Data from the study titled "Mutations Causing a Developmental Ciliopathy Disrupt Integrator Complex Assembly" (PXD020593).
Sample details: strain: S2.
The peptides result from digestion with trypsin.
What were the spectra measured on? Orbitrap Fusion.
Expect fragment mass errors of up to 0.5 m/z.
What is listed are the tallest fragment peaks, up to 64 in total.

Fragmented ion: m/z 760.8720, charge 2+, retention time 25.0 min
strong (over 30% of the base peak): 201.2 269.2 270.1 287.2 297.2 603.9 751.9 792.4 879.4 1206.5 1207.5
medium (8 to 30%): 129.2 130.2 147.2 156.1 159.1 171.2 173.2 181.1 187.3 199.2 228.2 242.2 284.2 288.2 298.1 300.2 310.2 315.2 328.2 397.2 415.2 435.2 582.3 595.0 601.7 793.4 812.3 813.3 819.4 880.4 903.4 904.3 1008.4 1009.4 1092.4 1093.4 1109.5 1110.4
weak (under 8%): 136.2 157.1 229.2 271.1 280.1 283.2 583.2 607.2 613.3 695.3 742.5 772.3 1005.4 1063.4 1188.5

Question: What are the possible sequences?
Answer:
* QWPTESPLFGGSSK, 0.98

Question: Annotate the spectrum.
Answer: {"147.2": "y1", "435.2": "y5", "582.3": "y6", "695.3": "y7", "792.4": "y8", "397.2": "y8^2", "879.4": "y9", "1008.4": "y10", "1109.5": "y11", "1206.5": "y12", "603.9": "y12^2", "315.2": "b2", "1188.5": "y12-18", "297.2": "b2-18", "287.2": "a2", "751.9": "prec-18^2", "159.1": "imm(W)", "583.2": "y6 iso1", "793.4": "y8 iso1", "880.4": "y9 iso1", "1009.4": "y10 iso1", "1110.4": "y11 iso1", "1207.5": "y12 iso1"}

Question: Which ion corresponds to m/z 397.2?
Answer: m/z 397.2 represents y8^2, namely the last 8 residues (PLFGGSSK), charge 2+.

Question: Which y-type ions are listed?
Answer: y1, y5, y6, y7, y8, y9, y10, y11 and y12.

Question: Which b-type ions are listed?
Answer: b2.